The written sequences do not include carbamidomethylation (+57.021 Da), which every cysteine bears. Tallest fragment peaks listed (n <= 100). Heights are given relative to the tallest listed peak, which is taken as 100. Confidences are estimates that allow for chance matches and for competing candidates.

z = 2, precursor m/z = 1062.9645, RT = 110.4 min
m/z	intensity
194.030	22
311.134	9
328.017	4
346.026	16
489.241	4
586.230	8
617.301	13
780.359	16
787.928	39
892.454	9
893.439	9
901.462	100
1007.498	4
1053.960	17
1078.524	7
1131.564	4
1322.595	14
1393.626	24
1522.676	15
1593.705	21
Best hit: QGSMQAEADEANLYQAENR (confidence 99%)
Formula: C85H133N27O35S
Precursor mass error: -1.6 ppm
Bond coverage: 10 of 18
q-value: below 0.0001
From protein: LPS-assembly protein LptD (lptD, A5VXJ8)
Species: Pseudomonas putida
Precursor neutral mass: 2123.914 Da
Residues whose order the peaks leave open: Q1-Q5, D9-E10, A16-R19
Peak annotations: 489.24 y(4), 617.30 y(5) +Q, 780.36 y(6) +Y, 893.44 y(7) +L, 1007.50 y(8) +N, 1078.52 y(9) +A, 1322.60 y(11) +DE, 1393.63 y(12) +A, 1522.68 y(13) +E, 1593.71 y(14) +A, 586.23 b(6)-NH3, 1053.96 prec-H2O^2

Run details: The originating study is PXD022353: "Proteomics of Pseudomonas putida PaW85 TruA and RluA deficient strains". The sample comes from Pseudomonas putida KT2440. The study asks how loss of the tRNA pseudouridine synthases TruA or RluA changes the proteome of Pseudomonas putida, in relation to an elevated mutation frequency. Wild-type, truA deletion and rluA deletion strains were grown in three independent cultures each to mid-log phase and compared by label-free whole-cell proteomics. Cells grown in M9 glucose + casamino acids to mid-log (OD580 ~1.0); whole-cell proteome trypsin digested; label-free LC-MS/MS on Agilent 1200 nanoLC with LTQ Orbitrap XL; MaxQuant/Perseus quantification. Experimental condition: strain: PaW85 (KT2440 isogenic); material: whole cells; genotype: truA deletion; medium: M9 glucose + casamino acids; time: mid-log phase. Digestion was done with trypsin. Analysis was carried out on LTQ Orbitrap XL.